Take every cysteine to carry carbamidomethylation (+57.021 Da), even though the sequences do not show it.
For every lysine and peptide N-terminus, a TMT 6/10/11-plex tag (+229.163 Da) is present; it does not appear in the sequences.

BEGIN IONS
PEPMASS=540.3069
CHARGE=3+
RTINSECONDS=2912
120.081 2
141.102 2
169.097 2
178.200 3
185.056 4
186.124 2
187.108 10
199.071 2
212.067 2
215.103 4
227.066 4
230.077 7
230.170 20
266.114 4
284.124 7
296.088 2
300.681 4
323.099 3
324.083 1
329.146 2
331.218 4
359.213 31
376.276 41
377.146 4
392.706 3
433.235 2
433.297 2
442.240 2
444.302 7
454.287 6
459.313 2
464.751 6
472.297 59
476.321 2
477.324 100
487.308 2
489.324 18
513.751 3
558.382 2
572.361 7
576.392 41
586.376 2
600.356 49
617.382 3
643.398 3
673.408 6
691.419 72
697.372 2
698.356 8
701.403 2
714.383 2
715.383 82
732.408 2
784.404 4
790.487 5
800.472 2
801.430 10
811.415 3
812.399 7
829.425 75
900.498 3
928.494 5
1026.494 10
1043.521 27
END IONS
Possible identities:
#1 ELQDNVDVTK: 99%
Elemental formula: C64[13C]8H121N15[15N]2O24 | Explained intensity: 87% | Cleavages seen: 9 of 9 | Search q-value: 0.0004 | Observed mass: 1617.899 Da
Marked peaks:
VD-CO internal 187.108
VD internal 215.103
DN internal 230.077
whole tag 230.170
DNV internal 329.146
a1 331.218
b1 359.213
y1 376.276
a2 444.302
b2-H2O 454.287
y2-H2O 459.313
b2 472.297
y2 477.324
y3-H2O 558.382
a3 572.361
y3 576.392
b3 600.356
y4-H2O 673.408
y4 691.419
b4-H2O 697.372
b4-NH3 698.356
b4 715.383
y5 790.487
a5 801.430
b5-H2O 811.415
b5-NH3 812.399
b5 829.425
a6 900.498
b6 928.494
b7-NH3 1026.494
b7 1043.521

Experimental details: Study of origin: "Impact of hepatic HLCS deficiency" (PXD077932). Taxonomy: Mus musculus. Experimental condition: run type: fraction series; material: liver; genotype: Hlcs floxed; time: 24 h fasted; tmt mix: eGFP-injected control and iCre-injected Hlcs liver knockout; fraction: 19. Proteins were proteolysed with trypsin. Spectra were recorded on Orbitrap Fusion Lumos using HCD fragmentation.